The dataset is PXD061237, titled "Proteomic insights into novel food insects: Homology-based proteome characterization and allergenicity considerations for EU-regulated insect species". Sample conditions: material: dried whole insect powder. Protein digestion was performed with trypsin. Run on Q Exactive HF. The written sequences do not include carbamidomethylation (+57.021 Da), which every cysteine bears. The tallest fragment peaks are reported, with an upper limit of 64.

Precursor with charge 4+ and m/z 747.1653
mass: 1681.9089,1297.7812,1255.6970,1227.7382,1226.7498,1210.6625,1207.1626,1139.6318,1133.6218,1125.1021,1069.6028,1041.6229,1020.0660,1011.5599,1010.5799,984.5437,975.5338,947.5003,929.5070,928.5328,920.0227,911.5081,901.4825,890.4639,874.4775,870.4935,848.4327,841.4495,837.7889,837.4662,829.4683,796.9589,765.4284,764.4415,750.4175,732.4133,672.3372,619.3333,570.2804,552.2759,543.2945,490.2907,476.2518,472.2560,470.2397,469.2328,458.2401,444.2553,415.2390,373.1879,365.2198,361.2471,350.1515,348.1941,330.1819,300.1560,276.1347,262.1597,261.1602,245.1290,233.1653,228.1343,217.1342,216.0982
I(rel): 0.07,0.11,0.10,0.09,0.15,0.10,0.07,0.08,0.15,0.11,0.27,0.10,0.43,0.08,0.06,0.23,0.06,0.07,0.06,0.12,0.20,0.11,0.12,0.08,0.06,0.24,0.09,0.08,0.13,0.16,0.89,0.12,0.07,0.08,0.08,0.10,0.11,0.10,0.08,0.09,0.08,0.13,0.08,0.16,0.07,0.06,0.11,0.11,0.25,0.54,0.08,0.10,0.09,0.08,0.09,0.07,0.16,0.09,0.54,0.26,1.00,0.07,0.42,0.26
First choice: FLSQPFQVAEVFTGHAGKLVPLEETIK
Reliability: almost certain
Precursor mass error: +10.4 ppm; Matched intensity: 84%; Backbone bonds with an ion: 20 of 26; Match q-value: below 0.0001; Protein: ATP synthase subunit beta (HERILL_LOCUS16256, A0A7R8V6Y5); Neutral mass: 2984.632 Da
Peak annotations: 361.2471 -> y3 | 490.2907 -> y4 | 619.3333 -> y5 | 732.4133 -> y6 | 829.4683 -> y7 | 415.2390 -> y7(2+) | 928.5328 -> y8 | 1041.6229 -> y9 | 1226.7498 -> y11 | 1297.7812 -> y12 | 796.9589 -> y15(2+) | 870.4935 -> y16(2+) | 920.0227 -> y17(2+) | 984.5437 -> y18(2+) | 1020.0660 -> y19(2+) | 1069.6028 -> y20(2+) | 1133.6218 -> y21(2+) | 1207.1626 -> y22(2+) | 1255.6970 -> y23(2+) | 837.4662 -> y23(3+) | 261.1602 -> b2 | 348.1941 -> b3 | 476.2518 -> b4 | 848.4327 -> b7 | 947.5003 -> b8 | 911.5081 -> y8-NH3 | 975.5338 -> y18-H2O(2+) | 1011.5599 -> y19-NH3(2+) | 1125.1021 -> y21-NH3(2+) | 330.1819 -> b3-H2O | 458.2401 -> b4-H2O | 233.1653 -> a2 | 216.0982 -> internal SQ | 217.1342 -> internal PF-CO | 228.1343 -> internal QV | 245.1290 -> internal PF | 276.1347 -> internal FQ | 300.1560 -> internal VAE | 373.1879 -> internal QPF | 469.2328 -> internal PLEE | 472.2560 -> internal PFQV | 543.2945 -> internal PFQVA | 570.2804 -> internal PLEET | 672.3372 -> internal PFQVAE